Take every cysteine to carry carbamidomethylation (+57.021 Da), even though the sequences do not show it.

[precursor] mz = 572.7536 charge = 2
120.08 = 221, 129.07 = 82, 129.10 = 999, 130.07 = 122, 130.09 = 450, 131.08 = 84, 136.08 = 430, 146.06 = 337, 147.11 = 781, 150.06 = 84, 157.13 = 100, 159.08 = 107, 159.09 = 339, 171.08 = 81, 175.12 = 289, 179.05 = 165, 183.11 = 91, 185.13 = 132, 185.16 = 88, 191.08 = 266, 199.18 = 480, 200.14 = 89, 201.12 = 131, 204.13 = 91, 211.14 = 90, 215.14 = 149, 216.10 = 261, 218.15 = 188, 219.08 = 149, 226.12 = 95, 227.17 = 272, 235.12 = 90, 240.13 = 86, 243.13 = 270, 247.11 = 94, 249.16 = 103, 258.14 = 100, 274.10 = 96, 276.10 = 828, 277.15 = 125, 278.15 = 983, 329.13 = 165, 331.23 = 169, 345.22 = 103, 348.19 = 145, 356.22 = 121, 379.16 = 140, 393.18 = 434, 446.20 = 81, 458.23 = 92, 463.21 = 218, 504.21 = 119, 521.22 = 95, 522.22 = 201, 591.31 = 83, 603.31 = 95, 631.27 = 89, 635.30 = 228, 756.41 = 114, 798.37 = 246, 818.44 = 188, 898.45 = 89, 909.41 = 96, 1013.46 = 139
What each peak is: y_1 (147.11); y_2 (278.15); y_3 (393.18); y_4 (522.22); y_5 (635.30); y_6 (798.37); y_8 (1013.46); b_2 (219.08); y_1-H2O (129.10); y_1-NH3 (130.09); y_4-H2O (504.21); y_7-NH3 (909.41); b_3-H2O (329.13); a_2 (191.08); internal-SQY (379.16); internal-YLEN[Deamidated] (521.22); immonium Y (136.08)
Assignment: MSQYLEN[Deamidated]MK
Match confidence: confident, 99%
Modified residues: deamidation on N7
Monoisotopic mass: 1143.4940 Da
Precursor error: -1.2 ppm
Backbone bonds with an ion: 8 of 8
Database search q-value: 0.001
Source protein: NADH-cytochrome b5 reductase 3 (Cyb5r3, Q9DCN2)
Observed mass: 1143.493 Da

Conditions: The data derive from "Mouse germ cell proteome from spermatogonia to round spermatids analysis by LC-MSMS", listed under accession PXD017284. Sample: Mus musculus. The sample: material: male germ cells; time: round spermatids; fraction: fraction 1. Cleavage enzyme: trypsin. The fragmentation method was HCD, and the measurements were made on Q Exactive HF.